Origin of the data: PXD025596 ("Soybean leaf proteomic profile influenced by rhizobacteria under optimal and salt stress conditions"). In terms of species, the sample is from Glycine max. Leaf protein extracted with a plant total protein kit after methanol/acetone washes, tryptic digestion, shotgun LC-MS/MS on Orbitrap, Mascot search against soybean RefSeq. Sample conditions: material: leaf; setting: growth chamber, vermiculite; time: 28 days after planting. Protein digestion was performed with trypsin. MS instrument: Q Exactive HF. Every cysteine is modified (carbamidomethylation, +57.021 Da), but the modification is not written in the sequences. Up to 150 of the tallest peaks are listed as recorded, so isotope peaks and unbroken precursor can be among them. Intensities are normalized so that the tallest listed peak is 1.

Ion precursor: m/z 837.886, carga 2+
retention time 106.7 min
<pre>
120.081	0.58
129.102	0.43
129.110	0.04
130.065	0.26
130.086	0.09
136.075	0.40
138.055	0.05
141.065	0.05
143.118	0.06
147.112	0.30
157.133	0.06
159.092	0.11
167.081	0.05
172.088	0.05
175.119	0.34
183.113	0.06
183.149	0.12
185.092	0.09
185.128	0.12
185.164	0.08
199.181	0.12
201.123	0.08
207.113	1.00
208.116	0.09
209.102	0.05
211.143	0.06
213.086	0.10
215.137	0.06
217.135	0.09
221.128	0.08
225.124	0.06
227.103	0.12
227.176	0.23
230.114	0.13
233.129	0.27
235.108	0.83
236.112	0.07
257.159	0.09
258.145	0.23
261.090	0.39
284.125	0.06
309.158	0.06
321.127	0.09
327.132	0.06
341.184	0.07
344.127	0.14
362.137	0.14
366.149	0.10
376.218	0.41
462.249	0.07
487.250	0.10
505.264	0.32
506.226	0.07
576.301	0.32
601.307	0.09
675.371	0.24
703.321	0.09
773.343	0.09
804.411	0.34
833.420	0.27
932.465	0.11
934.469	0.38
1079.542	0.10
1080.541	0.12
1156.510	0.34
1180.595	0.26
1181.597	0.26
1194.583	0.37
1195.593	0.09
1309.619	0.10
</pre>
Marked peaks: 147.112 -> y1 +K | 376.218 -> y3 +TQ | 505.264 -> y4 +E | 576.301 -> y5 +A | 675.371 -> y6 +V | 804.411 -> y7 +E | 932.465 -> y8 +Q | 1079.542 -> y9 +F | 1180.595 -> y10 +T | 1309.619 -> y11 +E | 235.108 -> b2 +SF | 366.149 -> b3 +M | 129.102 -> y1-18 | 130.086 -> y1-17 | 258.145 -> y2-17 | 487.250 -> y4-18 | 207.113 -> a2 | 230.114 -> internal-TQ | 261.090 -> internal-ME | 344.127 -> internal-MET-18 | 362.137 -> internal-MET | 506.226 -> internal-ETFQ | 120.081 -> immonium F | 208.116 -> a2 isotope | 236.112 -> b2 isotope | 1080.541 -> y9 isotope | 1181.597 -> y10 isotope
Candidate sequences: {"SFMETFQEVAETQK": "very high"}
Molecular formula: C73H111N17O26S; Matched intensity: 57%; Cleavages seen: 11 of 13; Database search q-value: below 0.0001; Protein: RanBD1 domain-containing protein (LOC100798469, I1LDC1); Location: 147-160; Species: Glycine max; Precursor neutral mass: 1673.757 Da